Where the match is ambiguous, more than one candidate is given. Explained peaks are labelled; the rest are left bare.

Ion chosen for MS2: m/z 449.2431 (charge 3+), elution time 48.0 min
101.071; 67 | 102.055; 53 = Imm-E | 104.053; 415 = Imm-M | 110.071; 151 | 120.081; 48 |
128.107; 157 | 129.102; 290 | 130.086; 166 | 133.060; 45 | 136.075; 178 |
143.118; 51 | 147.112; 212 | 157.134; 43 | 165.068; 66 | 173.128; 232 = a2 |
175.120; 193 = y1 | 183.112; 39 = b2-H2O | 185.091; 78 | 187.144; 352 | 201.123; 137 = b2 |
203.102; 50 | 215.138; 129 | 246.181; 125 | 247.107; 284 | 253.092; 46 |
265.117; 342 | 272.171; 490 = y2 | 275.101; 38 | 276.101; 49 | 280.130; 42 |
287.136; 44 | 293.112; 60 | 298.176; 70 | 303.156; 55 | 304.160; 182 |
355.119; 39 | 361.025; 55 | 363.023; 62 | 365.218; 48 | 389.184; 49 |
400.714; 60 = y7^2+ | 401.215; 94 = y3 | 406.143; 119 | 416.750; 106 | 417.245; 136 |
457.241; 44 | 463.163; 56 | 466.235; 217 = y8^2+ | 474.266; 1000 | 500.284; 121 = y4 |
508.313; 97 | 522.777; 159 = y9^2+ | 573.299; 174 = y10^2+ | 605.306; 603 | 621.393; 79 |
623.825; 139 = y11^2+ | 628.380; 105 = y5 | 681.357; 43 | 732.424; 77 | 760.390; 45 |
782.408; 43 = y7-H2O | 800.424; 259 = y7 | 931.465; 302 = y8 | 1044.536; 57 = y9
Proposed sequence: VTTLMGDKVEPR
Match confidence: very strong
Other possibilities: none
Modified residues: none | Theoretical neutral mass: 1344.7071 Da | Share of listed intensity explained: 35% | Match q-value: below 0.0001 | Observed mass: 1344.707 Da | Order not fixed by the main ion series: G6-D7

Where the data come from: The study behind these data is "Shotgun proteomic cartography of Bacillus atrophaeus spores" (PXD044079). The specimen is from Bacillus atrophaeus ATCC 9372. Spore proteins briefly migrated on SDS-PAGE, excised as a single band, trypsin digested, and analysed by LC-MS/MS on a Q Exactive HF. Experimental condition: strain: ATCC 9372; material: spores; extract: SDS-PAGE single band, trypsin digest. The proteins had been digested by trypsin. Source instrument: Q Exactive HF.